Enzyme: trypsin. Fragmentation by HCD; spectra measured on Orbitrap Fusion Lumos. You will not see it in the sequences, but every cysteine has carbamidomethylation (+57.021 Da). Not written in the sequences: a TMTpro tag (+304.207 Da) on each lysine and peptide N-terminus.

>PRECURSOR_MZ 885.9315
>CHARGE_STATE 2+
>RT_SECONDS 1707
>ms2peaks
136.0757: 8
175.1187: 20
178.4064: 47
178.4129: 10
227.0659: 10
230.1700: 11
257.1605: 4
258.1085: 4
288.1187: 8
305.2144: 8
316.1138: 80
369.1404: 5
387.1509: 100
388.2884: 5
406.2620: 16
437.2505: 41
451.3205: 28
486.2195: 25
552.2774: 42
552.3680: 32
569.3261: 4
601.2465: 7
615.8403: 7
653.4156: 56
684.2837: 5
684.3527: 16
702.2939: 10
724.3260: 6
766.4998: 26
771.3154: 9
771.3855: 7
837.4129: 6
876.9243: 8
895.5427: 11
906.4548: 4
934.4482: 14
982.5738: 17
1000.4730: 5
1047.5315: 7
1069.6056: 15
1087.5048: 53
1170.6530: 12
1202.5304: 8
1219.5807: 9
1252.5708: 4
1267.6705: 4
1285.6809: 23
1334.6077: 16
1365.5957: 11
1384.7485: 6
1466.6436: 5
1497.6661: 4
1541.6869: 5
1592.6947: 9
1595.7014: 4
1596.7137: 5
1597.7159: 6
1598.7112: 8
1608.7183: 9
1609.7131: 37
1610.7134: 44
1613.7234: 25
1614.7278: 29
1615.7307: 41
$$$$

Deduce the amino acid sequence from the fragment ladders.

The precursor m/z of 885.9315 at charge 2+ translates to a neutral mass of 1769.848 Da.

y ladder, starting at 19.018 for water plus a proton, read from the C-terminus:
y1 175.1187: +156.1009 = R
y3 437.2505: +262.1318 = a gap consistent with V + Y
y4 552.2774: +115.0269 = D
y6 724.3260: +172.0486 = a gap consistent with D + G
y7 837.4129: +113.0869 = L/I
y8 1000.4730: +163.0601 = Y
y9 1087.5048: +87.0318 = S
y10 1202.5304: +115.0256 = D
y11 1365.5957: +163.0653 = Y
How far from the last y ion to MH+? 405.26 = T with the terminal +304.21

b ions in order from the N-terminus, measured from a proton (1.007):
b1 406.2620: +405.2547 = T with the terminal +304.21
b2 569.3261: +163.0641 = Y
b3 684.3527: +115.0266 = D
b4 771.3855: +87.0328 = S
b5 934.4482: +163.0627 = Y
b6 1047.5315: +113.0833 = L/I
b8 1219.5807: +172.0492 = a gap consistent with D + G
b9 1334.6077: +115.0270 = D
b10 1497.6661: +163.0584 = Y
From: last b ion; to: whole peptide (MH+ - H2O); difference: 255.18 = a gap consistent with R + V

The complement of y 175.1187 lies 99.08 from b 1497.6661: V

The steps fix TYDSYL[172.0492 Da]DYVR, where a mass stands for residues that they leave open. L = Leu or Ile.

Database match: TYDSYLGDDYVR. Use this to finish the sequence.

172.0492: GD, 172.048 by calculation
Total: 1769.843 Da calculated, 1769.848 Da from the precursor.

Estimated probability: 99%
Fragment annotation: imm Y = 136.0757; y1 = 175.1187; y2-NH3 = 257.1605; whole tag = 305.2144; b1 = 406.2620; y3 = 437.2505; y4 = 552.2774; b2 = 569.3261; b3 = 684.3527; y6 = 724.3260; b4 = 771.3855; y7 = 837.4129; prec-H2O++ = 876.9243; a5 = 906.4548; b5 = 934.4482; y8 = 1000.4730; b6 = 1047.5315; y9 = 1087.5048; y10 = 1202.5304; b8 = 1219.5807; b9 = 1334.6077; y11 = 1365.5957; b10 = 1497.6661